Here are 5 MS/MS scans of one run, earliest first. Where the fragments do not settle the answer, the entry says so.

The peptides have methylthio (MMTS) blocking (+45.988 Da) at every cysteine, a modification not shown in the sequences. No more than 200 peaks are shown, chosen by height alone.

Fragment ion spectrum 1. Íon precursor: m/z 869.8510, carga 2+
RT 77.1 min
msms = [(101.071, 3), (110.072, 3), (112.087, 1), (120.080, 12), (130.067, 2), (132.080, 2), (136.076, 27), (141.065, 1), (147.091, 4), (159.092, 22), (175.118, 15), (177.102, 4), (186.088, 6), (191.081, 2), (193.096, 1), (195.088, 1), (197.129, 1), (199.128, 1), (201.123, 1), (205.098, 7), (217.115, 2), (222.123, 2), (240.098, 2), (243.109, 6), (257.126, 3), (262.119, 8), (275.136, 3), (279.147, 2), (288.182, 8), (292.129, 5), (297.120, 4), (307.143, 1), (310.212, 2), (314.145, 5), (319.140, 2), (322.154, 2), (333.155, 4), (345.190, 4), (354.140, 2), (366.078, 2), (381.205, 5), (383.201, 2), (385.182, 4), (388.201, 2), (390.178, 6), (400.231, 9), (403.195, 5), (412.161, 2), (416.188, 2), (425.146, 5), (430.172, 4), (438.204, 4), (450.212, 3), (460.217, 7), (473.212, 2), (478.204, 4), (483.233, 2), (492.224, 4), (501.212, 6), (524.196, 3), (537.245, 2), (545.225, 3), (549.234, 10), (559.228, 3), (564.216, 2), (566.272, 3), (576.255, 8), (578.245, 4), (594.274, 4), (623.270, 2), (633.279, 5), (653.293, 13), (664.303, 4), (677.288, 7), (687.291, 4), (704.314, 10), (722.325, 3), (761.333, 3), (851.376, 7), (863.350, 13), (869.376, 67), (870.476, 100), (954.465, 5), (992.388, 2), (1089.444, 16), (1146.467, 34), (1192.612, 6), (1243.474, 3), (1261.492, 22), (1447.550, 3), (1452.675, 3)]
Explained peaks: nothing assigned
Candidates: none found

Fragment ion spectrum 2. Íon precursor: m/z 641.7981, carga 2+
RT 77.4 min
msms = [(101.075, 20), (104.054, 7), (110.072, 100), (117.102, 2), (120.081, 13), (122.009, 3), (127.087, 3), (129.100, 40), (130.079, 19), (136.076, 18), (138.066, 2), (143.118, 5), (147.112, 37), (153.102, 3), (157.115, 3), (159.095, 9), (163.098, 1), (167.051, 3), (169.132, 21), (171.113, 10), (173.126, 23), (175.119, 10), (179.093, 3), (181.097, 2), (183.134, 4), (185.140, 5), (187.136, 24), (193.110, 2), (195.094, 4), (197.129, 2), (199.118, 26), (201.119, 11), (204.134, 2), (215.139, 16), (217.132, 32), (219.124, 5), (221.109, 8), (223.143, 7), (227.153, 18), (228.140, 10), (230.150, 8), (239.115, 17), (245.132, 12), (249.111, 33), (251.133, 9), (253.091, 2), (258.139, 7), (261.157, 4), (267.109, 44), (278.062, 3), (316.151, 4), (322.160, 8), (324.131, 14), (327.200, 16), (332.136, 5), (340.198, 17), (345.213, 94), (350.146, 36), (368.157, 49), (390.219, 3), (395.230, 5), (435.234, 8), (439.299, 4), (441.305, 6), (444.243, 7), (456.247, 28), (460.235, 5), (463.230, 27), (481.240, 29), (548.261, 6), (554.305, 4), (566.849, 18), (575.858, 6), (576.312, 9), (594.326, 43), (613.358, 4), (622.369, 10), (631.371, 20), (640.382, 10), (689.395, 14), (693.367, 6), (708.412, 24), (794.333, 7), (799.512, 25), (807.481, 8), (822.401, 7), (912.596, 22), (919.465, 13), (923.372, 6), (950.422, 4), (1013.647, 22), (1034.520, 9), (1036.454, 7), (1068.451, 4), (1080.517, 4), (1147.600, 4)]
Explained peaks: [(175.119, "y1 +R"), (693.367, "y6"), (822.401, "y7 +E"), (919.465, "y8 +P"), (460.235, "y8 2+"), (1068.451, "y9 +C"), (215.139, "b2 +TL"), (197.129, "b2-H2O"), (136.076, "Y immonium")]
Candidates:
1) TLCPEGAYQVR, 50%

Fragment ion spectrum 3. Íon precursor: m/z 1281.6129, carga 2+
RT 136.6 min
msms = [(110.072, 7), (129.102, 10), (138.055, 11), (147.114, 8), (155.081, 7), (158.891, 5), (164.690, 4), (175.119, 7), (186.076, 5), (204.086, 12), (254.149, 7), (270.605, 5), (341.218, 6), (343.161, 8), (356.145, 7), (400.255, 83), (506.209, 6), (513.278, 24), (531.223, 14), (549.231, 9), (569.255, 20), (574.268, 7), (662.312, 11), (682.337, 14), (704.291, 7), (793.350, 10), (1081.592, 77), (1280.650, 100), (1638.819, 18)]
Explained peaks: [(147.114, "y1 +K"), (400.255, "y4 +PGV"), (1081.592, "y10"), (1638.819, "y15"), (549.231, "b6"), (662.312, "b7 +I"), (793.350, "b8 +M"), (129.102, "y1-H2O"), (343.161, "b4-H2O"), (531.223, "b6-H2O"), (155.081, "int PG"), (254.149, "int PGV"), (356.145, "int PEE"), (569.255, "int PEENV"), (682.337, "int PEENVL")]
Candidates:
1) ASTTGMIMMDDVEVPEENVLPGVK, 90%
Explained intensity: 59%
Cleavages seen: 7 of 23
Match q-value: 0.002

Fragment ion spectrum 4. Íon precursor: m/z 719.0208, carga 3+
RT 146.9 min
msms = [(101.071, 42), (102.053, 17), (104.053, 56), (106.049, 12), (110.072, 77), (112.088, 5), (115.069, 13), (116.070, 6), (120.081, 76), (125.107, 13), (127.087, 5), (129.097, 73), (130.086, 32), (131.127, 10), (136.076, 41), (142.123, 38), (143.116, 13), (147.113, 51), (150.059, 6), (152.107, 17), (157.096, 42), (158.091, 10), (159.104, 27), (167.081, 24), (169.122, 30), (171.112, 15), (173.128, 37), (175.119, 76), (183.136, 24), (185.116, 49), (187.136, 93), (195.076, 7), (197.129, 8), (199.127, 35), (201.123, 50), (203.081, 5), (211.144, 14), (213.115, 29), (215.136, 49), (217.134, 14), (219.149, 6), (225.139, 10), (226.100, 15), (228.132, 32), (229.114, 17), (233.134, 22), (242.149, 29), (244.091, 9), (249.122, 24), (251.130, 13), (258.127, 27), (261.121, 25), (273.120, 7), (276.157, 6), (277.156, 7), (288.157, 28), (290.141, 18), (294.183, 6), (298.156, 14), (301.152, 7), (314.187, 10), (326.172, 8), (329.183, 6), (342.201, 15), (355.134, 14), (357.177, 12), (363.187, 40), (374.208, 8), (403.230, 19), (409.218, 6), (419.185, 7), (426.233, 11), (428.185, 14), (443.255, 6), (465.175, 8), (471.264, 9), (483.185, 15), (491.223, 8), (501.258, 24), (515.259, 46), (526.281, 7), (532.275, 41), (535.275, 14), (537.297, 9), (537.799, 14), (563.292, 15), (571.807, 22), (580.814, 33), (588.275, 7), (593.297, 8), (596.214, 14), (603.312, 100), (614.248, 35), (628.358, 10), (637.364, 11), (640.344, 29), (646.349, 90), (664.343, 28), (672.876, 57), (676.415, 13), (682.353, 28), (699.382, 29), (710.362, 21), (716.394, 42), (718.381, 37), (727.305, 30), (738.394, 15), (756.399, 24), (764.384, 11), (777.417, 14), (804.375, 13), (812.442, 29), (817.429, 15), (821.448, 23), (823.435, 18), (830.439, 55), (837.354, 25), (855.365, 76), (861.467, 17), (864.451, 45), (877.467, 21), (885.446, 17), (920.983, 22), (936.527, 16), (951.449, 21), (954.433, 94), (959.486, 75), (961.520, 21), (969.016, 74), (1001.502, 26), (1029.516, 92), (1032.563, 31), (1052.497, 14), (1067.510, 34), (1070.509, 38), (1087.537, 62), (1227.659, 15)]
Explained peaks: nothing assigned
Candidates: no reliable match
Seems to contain ions of: LTPSLQHFILHSIAMVSEK, 3+, precursor 717.73. Ions: y1 147.113, y2 276.157, y3 363.187, y5 593.297, y7 777.417, y8 864.451, y9 1001.502

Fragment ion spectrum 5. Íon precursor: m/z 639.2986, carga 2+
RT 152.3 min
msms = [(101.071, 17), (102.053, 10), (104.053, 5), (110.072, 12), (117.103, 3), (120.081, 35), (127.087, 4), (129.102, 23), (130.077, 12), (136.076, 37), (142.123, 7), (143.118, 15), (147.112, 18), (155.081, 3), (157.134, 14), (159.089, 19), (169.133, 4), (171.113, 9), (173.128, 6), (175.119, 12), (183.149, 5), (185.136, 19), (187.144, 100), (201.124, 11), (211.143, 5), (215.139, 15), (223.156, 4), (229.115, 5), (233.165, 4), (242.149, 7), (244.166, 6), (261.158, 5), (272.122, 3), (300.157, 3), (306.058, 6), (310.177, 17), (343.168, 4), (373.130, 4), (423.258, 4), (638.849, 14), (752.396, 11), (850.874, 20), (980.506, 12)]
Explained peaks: nothing assigned
Candidates: unidentified

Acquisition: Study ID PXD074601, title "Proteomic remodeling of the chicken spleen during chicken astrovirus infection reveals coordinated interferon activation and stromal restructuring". Organism(s): Gallus gallus. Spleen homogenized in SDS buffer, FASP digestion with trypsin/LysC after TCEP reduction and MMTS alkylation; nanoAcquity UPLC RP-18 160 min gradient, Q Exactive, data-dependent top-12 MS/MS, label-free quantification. Recorded for this sample: strain: specific-pathogen-free White Leghorn; material: spleen; time: 4 days post-infection. Enzyme used for proteolysis: trypsin. Spectra from Q Exactive.